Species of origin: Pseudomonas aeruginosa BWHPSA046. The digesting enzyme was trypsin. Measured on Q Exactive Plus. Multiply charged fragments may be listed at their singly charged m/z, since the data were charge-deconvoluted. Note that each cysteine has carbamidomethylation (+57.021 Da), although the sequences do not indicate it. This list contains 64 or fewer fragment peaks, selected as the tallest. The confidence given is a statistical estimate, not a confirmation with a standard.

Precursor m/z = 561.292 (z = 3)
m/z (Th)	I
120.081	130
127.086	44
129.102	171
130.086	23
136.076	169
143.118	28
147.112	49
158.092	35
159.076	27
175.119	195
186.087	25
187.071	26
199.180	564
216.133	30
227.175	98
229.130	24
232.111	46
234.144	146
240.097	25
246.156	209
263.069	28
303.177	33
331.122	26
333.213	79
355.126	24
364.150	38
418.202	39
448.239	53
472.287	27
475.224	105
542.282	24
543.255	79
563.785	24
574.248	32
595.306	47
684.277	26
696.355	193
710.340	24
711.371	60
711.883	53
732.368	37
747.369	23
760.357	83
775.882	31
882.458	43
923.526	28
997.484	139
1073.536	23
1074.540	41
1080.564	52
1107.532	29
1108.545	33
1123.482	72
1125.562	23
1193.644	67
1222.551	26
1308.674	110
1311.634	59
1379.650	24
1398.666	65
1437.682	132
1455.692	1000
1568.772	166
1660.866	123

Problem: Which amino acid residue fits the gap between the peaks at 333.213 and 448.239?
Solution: The residue mass of aspartate (D) is 115.027, which matches the gap of 115.026.

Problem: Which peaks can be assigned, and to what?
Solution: [(1455.692, "y14"), (199.180, "a2"), (696.355, "y6"), (129.102, "y1-H2O"), (1568.772, "y15"), (234.144, "y2"), (997.484, "y9"), (1437.682, "y14-H2O"), (120.081, "Imm-F"), (227.175, "b2"), (333.213, "y3"), (1398.666, "y13"), (1311.634, "y12"), (448.239, "y4"), (147.112, "y1"), (595.306, "y5"), (882.458, "y8"), (364.150, "int(TFD)"), (1108.545, "y10-NH3"), (775.882, "y15-H2O^2"), (216.133, "y2-H2O"), (159.076, "int(GE-CO)"), (331.122, "int(GSGE)"), (187.071, "int(GE)"), (130.086, "y1-NH3"), (1125.562, "y10")]

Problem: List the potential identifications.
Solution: LIGSGEKDSVTFDVSK - 99%